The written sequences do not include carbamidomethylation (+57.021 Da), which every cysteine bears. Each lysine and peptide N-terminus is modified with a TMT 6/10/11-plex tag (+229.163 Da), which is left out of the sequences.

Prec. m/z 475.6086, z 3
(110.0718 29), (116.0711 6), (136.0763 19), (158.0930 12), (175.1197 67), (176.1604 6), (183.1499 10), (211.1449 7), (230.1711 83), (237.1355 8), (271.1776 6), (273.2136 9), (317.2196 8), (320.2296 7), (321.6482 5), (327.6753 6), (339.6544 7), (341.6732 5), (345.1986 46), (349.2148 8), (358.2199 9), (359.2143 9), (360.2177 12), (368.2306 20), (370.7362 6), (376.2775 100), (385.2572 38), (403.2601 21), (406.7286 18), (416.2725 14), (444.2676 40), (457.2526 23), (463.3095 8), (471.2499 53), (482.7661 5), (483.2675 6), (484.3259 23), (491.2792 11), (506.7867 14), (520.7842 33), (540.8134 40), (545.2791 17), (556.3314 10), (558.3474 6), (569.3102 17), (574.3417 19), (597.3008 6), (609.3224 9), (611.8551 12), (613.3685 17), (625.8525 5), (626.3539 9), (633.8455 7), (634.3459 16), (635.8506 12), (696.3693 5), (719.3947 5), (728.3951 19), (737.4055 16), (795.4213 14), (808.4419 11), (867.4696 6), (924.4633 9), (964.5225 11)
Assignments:
* 230.1711 = intact tag
* 175.1197 = y1
* 471.2499 = b6++
* 345.1986 = b1
* 444.2676 = b2
* 540.8134 = y9++
* 385.2572 = y3
* 520.7842 = b7++
* 484.3259 = y4
* 368.2306 = y3-NH3
* 728.3951 = y6
* 406.7286 = b5++
* 569.3102 = b8++
* 613.3685 = y5
* 416.2725 = a2
* 795.4213 = b5-NH3
* 158.0930 = y1-NH3
* 491.2792 = y8++
* 964.5225 = y8-NH3
* 183.1499 = PL-CO internal
* 924.4633 = b6-NH3
* 349.2148 = b4++
* 211.1449 = PL internal
* 597.3008 = PRDEV internal
* 271.1776 = y2-NH3
* 867.4696 = y7-NH3
* 625.8525 = b9++
* 482.7661 = y8-NH3++
Possible peptides:
1) DVPRDEVPLR, secure, 99%
Modifications: only the fixed ones; Formula: C59[13C]4H106N17[15N]O19; Bond coverage: 8 of 9; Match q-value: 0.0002; Source protein: protein adenylyltransferase (Dhaf_1130, B8FZW6); Residues: 118-127; Species: Desulfitobacterium hafniense; Residues whose order the peaks leave open: P3-R4

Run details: The origin of the sample is Desulfitobacterium hafniense DCB-2. Protein digestion was performed with trypsin. Acquired on Orbitrap Fusion Lumos with HCD.